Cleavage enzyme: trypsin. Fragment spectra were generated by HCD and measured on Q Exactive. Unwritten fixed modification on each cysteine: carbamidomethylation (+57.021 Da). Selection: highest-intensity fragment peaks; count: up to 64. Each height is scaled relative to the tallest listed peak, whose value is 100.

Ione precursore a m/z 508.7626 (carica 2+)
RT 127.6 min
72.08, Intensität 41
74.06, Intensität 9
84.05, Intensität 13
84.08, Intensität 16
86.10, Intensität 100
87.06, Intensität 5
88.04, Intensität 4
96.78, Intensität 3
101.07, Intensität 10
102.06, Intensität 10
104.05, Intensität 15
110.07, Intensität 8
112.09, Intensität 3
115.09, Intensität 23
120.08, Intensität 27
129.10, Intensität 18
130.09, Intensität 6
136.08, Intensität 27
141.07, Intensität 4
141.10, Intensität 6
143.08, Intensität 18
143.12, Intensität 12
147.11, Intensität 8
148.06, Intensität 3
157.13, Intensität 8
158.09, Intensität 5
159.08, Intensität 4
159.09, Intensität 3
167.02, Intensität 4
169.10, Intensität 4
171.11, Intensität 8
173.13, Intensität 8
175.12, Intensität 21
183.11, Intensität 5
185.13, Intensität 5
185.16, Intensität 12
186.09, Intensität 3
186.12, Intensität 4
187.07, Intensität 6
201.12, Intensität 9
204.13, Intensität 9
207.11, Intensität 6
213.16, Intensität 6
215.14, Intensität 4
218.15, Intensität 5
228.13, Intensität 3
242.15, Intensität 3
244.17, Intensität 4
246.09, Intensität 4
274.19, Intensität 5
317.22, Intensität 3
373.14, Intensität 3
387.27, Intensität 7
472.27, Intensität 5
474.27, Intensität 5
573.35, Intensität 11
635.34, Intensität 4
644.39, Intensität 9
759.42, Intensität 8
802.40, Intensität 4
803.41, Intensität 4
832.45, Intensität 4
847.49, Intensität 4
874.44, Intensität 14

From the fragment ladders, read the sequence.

The precursor ion at m/z 508.7626 carries charge 2+, so its neutral mass is 1015.511 Da.

y series, C-terminal end first, starting from the mass of water plus a proton (19.018):
y1 175.12: +156.10 = R
y2 274.19: +99.07 = V
y3 387.27: +113.08 = L/I
y4 573.35: +186.08 = W
y5 644.39: +71.04 = A
y6 759.42: +115.03 = D
y7 874.44: +115.02 = D
From the end of the y ladder to the whole peptide (MH+): 142.08 = perhaps A + A

b ions in order from the N-terminus, measured from a proton (1.007):
b2 143.08: +142.07 = perhaps A + A
b4 373.14: +230.06 = perhaps D + D

From these steps alone: [142.07 Da]DDAWLVR. L stands for leucine or isoleucine, which have the same mass.

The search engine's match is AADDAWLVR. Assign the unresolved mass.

142.07 = AA (calculated 142.074)
The peptide's calculated mass is 1015.509 Da.

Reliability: 99%
Annotated peaks: 72.08 = imm(V), 86.10 = imm(L/I), 88.04 = imm(D), 112.09 = imm(R-NH3), 115.09 = a2, 143.08 = b2, 158.09 = y1-NH3, 159.08 = AD-CO internal, 159.09 = imm(W), 175.12 = y1, 185.16 = LV-CO internal, 187.07 = AD internal, 213.16 = LV internal, 274.19 = y2, 373.14 = b4, 387.27 = y3, 573.35 = y4, 644.39 = y5, 759.42 = y6, 874.44 = y7